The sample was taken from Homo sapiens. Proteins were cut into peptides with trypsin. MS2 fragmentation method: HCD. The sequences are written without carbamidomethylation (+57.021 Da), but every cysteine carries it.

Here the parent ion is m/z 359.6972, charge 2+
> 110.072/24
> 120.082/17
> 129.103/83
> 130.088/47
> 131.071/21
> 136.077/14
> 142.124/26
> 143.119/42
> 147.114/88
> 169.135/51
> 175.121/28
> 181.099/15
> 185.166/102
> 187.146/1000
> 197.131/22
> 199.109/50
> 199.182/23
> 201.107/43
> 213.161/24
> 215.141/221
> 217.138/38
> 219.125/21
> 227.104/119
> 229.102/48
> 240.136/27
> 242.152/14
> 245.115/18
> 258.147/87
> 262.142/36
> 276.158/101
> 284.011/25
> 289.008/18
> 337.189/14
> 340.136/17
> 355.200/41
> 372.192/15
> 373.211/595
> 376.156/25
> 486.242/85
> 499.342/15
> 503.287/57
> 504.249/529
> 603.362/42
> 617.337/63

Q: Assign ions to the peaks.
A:
129.103  y1-H2O
130.088  y1-NH3
147.114  y1
187.146  a2
197.131  b2-H2O
199.109  PE-CO internal
201.107  MP-CO internal
215.141  b2
227.104  PE internal
229.102  MP internal
258.147  y2-H2O
276.158  y2
355.200  y3-H2O
373.211  y3
486.242  y4-H2O
504.249  y4
617.337  y5

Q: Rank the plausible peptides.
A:
#1 TLMPEK (confident, 99%)

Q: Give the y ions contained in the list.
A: y1, y2, y3, y4 and y5.

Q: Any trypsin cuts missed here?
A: No missed sites.

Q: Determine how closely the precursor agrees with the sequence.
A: Using the theoretical m/z of 359.6938, one obtains an error of +9.4 ppm.

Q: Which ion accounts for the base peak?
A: You are looking at a2 at m/z 187.146, which corresponds to the first 2 residues (TL), charge 1+, minus CO.